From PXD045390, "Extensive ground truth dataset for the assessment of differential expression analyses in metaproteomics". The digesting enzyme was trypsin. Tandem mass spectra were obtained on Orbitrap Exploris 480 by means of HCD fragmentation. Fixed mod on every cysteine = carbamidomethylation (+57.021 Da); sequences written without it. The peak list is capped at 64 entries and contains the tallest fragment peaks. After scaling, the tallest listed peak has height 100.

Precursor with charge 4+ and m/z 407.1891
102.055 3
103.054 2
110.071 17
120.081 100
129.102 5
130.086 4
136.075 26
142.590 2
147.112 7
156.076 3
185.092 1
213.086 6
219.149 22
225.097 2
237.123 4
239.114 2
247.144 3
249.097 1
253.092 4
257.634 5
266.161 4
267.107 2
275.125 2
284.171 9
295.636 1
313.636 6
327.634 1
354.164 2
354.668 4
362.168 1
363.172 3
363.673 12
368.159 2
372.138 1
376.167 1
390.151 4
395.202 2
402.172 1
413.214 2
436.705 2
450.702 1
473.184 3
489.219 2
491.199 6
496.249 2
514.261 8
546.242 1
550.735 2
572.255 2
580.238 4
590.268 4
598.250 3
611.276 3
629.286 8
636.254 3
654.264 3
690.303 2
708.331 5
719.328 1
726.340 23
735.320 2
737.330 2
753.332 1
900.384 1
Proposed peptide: FVDHHTYPDTEHK, confident
Modifications: none | Molecular formula: C73H100N20O23 | Intensity explained: 85% | Bonds covered: 9 of 12 | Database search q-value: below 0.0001 | Measured neutral mass: 1624.727 Da | Residues the ladder does not order: F1-V2, H4-T6
Peak annotations: 120.081 imm. F | 136.075 imm. Y | 726.340 y(6)+ | 219.149 a(2)+ | 110.071 imm. H | 363.673 y(6)++ | 284.171 y(2)+ | 629.286 y(5)+ | 514.261 y(4)+ | 147.112 y(1)+ | 213.086 int(PD) | 491.199 int(DHHT) | 708.331 y(6)-H2O+ | 129.102 y(1)-H2O+ | 257.634 y(4)++ | 253.092 int(DH) | 354.668 y(6)-H2O++ | 266.161 y(2)-H2O+ | 130.086 y(1)-NH3+ | 580.238 int(PDTEH) | 390.151 int(DHH) | 102.055 imm. E | 247.144 b(2)+ | 611.276 y(5)-H2O+ | 395.202 y(3)-H2O+ | 413.214 y(3)+ | 239.114 int(HT) | 267.107 int(EH) | 275.125 int(HH) | 496.249 y(4)-H2O+ | 737.330 b(6)+ | 489.219 int(VDHH) | 225.097 int(DH-CO) | 690.303 y(11)++ | 142.590 y(2)++ | 450.702 b(7)++ | 719.328 b(6)-H2O+ | 185.092 int(PD-CO) | 249.097 int(EH-H2O) | 362.168 b(3)+